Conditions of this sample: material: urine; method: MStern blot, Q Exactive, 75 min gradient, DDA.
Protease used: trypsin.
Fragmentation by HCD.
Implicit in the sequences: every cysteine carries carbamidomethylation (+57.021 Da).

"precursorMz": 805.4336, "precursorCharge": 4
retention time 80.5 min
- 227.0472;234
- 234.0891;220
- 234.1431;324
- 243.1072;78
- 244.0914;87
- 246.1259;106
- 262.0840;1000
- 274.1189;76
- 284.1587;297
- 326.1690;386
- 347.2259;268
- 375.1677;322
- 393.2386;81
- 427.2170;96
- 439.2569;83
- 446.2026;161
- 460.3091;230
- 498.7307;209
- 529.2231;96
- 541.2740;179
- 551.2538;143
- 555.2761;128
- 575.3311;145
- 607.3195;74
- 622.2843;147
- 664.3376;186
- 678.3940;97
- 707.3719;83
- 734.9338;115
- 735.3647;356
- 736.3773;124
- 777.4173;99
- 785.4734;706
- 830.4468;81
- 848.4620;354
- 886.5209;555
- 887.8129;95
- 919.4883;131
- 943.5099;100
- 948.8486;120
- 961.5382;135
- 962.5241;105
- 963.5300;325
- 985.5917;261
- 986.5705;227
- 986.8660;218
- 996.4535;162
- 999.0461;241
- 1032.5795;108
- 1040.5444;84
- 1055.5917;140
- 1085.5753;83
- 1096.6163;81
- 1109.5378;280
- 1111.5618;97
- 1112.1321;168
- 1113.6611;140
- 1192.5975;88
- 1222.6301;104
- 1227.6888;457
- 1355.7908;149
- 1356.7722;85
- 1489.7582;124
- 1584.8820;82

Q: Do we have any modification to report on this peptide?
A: Nope.

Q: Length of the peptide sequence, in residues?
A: A total of 30 residues.

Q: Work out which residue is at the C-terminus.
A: Lysine, written K.

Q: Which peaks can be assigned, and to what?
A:
y2 234.1431
y3 347.2259
y4 460.3091
y5 575.3311
y7 785.4734
y7^2 393.2386
y8 886.5209
y9 985.5917
y10 1113.6611
y11 1227.6888
y12 1355.7908
y12^2 678.3940
y13^2 734.9338
y18^2 963.5300
y19^2 999.0461
y20^2 1055.5917
y21^2 1112.1321
y27^3 948.8486
b2 262.0840
b3 375.1677
b4 446.2026
b9 996.4535
b9^2 498.7307
b10 1109.5378
b10^2 555.2761
b11 1222.6301
y10-NH3 1096.6163
b5-H2O 541.2740
a2 234.0891
internal NQ 243.1072
internal GGE 244.0914
internal CL-CO 246.1259
internal CL 274.1189
internal PLD 326.1690
internal TPLD 427.2170
internal PLDI 439.2569

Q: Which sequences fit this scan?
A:
- TCLALDGHQLLAGGEVDLKNQVTPLDILSK [0.99]